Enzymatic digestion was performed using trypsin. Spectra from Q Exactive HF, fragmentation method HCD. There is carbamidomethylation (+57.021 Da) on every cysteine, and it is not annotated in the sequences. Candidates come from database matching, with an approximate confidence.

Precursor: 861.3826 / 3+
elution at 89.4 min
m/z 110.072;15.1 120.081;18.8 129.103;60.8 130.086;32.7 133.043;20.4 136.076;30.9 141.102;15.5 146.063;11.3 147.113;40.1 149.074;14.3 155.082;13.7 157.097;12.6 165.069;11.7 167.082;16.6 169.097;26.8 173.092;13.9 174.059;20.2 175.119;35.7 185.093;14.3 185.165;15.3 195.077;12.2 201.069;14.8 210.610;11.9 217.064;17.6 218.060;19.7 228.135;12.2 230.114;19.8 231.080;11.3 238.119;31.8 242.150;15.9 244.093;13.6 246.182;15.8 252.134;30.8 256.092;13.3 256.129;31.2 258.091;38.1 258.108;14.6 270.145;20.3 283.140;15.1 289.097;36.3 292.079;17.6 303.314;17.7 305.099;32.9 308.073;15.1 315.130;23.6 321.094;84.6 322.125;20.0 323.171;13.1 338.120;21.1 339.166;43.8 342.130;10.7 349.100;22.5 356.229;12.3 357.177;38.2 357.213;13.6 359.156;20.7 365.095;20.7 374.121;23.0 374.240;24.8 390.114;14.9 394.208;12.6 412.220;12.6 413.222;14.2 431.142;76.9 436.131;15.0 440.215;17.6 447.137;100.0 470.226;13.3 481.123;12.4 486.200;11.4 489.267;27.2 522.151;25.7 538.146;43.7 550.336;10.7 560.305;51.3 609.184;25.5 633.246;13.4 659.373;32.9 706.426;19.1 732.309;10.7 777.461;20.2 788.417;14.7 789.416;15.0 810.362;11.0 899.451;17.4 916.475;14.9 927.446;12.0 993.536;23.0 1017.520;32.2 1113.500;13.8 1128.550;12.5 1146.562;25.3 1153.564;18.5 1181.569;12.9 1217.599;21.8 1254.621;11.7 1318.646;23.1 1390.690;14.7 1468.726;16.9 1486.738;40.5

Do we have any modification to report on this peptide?
Yes, namely acetylation on the N-terminus and oxidation on M2.

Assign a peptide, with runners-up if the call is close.
[Acetyl]-MM[Oxidation]CGAPSATMPATAETQEVADQVK - 85% / [Acetyl]-M[Oxidation]MCGAPSATMPATAETQEVADQVK - 10%
The peaks do not settle the modification site.

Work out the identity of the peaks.
m/z 321.094: b2
m/z 129.103: y1-H2O
m/z 560.305: y5
m/z 339.166: internal-QEV-H2O
m/z 538.146: b4
m/z 1486.738: y14
m/z 147.113: y1
m/z 357.177: internal-QEV
m/z 289.097: internal-CGA
m/z 659.373: y6
m/z 130.086: y1-NH3
m/z 1017.520: y9
m/z 238.119: internal-APS-H2O
m/z 256.129: internal-APS
m/z 252.134: internal-PAT-H2O
m/z 489.267: y4
m/z 609.184: b5
m/z 1146.562: y10
m/z 374.240: y3
m/z 315.130: internal-ADQ
m/z 1318.646: y12
m/z 1217.599: y11
m/z 359.156: internal-ETQ
m/z 365.095: internal-M[Oxidation]CG
m/z 133.043: immonium C(cam)
m/z 270.145: internal-PAT
m/z 174.059: b1
m/z 899.451: y8-NH3
m/z 1468.726: y14-H2O
m/z 246.182: y2
m/z 436.131: internal-M[Oxidation]CGA
m/z 789.416: y7 isotope
m/z 916.475: y8
m/z 788.417: y7
m/z 357.213: y3-NH3
m/z 470.226: internal-PATAE
m/z 1128.550: y10-H2O
m/z 481.123: b3
m/z 356.229: y3-H2O
m/z 146.063: a1

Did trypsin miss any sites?
Zero.